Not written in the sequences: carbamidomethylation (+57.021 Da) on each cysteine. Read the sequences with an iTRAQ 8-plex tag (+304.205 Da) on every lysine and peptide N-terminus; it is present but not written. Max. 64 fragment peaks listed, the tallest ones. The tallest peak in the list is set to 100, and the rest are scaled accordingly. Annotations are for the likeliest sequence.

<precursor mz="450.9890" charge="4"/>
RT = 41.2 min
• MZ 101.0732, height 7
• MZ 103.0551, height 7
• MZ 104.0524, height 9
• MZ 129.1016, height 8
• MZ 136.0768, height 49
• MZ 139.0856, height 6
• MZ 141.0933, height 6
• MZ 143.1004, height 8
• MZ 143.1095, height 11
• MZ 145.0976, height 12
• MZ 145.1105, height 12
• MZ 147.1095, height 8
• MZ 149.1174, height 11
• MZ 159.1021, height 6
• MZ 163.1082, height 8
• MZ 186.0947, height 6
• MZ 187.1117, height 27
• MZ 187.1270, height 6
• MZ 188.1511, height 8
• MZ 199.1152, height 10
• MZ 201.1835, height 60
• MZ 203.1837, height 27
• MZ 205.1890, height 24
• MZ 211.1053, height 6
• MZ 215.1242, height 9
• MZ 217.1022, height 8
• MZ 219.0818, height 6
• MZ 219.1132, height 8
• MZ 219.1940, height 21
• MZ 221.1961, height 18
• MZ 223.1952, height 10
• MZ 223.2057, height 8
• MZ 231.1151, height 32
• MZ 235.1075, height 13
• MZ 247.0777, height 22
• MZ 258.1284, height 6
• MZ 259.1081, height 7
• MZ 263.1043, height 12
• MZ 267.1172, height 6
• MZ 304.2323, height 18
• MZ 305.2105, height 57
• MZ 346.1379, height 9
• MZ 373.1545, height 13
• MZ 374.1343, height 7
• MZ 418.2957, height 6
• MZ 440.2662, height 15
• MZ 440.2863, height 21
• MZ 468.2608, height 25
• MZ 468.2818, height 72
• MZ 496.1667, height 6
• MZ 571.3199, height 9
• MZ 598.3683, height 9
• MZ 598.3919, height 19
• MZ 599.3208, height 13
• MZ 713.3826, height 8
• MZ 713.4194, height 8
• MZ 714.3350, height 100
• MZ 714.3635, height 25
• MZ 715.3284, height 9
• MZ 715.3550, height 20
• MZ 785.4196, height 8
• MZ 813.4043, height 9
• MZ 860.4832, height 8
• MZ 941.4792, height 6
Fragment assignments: y2 +FK = 598.39; y3 +D = 713.42; y4 +F = 860.48; b1 +Y = 468.28; b2 +M = 599.32; b3 +D = 714.34; b4 +V = 813.40; b5 +Q = 941.48; a1 = 440.29; a2 = 571.32; a4 = 785.42; Q immonium = 101.07; M immonium = 104.05; Y immonium = 136.08
Top hit: YMDVQFDFK
Assignment confidence: 70%
Not ruled out: YMDINFDFK (prob. 25%)
Another sequence also explains some of the peaks.
Precursor neutral mass: 1799.927 Da

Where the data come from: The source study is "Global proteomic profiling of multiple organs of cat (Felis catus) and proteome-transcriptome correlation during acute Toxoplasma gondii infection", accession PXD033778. Source organism: Felis catus. Recorded for this sample: time: 7 days post-infection. Digestion of the proteins employed trypsin. Measurements were performed with TripleTOF 5600 as the instrument.